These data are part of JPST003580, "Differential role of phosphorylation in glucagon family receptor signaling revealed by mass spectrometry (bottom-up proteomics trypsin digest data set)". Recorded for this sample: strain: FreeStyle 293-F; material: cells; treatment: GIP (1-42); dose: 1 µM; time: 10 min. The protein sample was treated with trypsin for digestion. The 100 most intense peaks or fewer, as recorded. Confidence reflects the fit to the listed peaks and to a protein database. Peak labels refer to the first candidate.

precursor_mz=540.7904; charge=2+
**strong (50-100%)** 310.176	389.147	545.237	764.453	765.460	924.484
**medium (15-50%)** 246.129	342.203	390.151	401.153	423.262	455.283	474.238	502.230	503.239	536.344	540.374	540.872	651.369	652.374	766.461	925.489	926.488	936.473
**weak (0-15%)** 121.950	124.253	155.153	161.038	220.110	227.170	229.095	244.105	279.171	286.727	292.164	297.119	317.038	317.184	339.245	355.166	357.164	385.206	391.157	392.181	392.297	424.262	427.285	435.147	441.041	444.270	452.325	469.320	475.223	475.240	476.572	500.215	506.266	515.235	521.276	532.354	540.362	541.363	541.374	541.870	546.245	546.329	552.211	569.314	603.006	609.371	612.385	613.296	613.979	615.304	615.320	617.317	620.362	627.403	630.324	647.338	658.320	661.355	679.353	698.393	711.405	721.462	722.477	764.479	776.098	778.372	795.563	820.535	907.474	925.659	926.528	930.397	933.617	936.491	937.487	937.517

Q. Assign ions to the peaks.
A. 310.18 = y2 +YK; 423.26 = y3 +I; 536.34 = y4 +I; 651.37 = y5 +D; 764.45 = y6 +L; 924.48 = y7 +C[+57.0215]; 545.24 = b4; 658.32 = b5 +I; 292.16 = y2-18; 317.18 = y5-18^2; 630.32 = a5; 342.20 = internal LDI; 389.15 = internal C[+57.0215]LD; 455.28 = internal LDII; 502.23 = internal C[+57.0215]LDI; 390.15 = internal C[+57.0215]LD M+1; 391.16 = internal C[+57.0215]LD M+2; 424.26 = y3 M+1; 546.25 = b4 M+1; 652.37 = y5 M+1; 765.46 = y6 M+1; 766.46 = y6 M+2; 925.49 = y7 M+1; 926.49 = y7 M+2

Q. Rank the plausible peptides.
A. [+57.0215]-VC[+57.0215]LDIIYK (90%)

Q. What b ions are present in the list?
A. b4 and b5.

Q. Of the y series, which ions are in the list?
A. y2, y3, y4, y5, y6 and y7.

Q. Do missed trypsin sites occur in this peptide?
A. It has none.

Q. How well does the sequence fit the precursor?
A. We calculate m/z 540.7915, so the error is -2.1 ppm.